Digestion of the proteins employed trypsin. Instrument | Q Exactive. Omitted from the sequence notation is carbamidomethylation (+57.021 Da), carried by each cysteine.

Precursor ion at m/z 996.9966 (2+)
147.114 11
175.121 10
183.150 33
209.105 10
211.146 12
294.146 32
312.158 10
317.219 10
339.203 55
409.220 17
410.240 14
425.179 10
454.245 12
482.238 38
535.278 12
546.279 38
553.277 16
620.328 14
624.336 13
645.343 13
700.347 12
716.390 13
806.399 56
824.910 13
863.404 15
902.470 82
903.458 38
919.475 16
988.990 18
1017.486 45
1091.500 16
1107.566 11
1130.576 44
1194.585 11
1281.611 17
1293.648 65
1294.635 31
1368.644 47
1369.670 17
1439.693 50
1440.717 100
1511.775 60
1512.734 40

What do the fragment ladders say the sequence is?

The precursor at m/z 996.9966, charge 2+, has a neutral mass of 1991.979 Da.

y-ion ladder, read starting at the C-terminus, from H2O plus a proton (19.018):
y1 175.121: +156.103 = R
y3 409.220: +234.099 = a gap (could be A + Y, or F + S, or H + P, in either order)
y4 546.279: +137.059 = H
y5 645.343: +99.064 = V
y6 716.390: +71.047 = A
y7 902.470: +186.080 = W
y8 1017.486: +115.016 = D
y9 1130.576: +113.090 = L/I
y10 1293.648: +163.072 = Y
y11 1440.717: +147.069 = F
Spacing between the final y ion and MH+: 552.27 = an unresolved gap

We read the b series from the N-terminus, starting from a proton (1.007):
b? 482.238: +481.231 = an unresolved gap
b? 553.277: +71.039 = A
b? 700.347: +147.070 = F
b? 863.404: +163.057 = Y
b? 1091.500: +228.096 = a gap (could be D + L/I, or E + V, or M + P, or N + N, in either order)

Sequence with mass gaps: {481.231}AFYLDWAVH{234.099}R. L stands for leucine or isoleucine, which have the same mass.

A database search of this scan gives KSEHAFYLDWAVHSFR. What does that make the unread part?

481.231 = KSEH (calculated 481.228)
234.099 = SF (calculated 234.100)
Total: 1991.964 Da calculated, 1991.979 Da from the precursor.

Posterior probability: 99%
Explained peaks: 175.121 y1, 209.105 HA internal, 409.220 y3, 425.179 SEHA internal, 454.245 a4, 482.238 b4, 546.279 y4, 553.277 b5, 645.343 y5, 700.347 b6, 716.390 y6, 824.910 y13 2+, 863.404 b7, 902.470 y7, 1017.486 y8, 1091.500 b9, 1130.576 y9, 1293.648 y10, 1440.717 y11, 1511.775 y12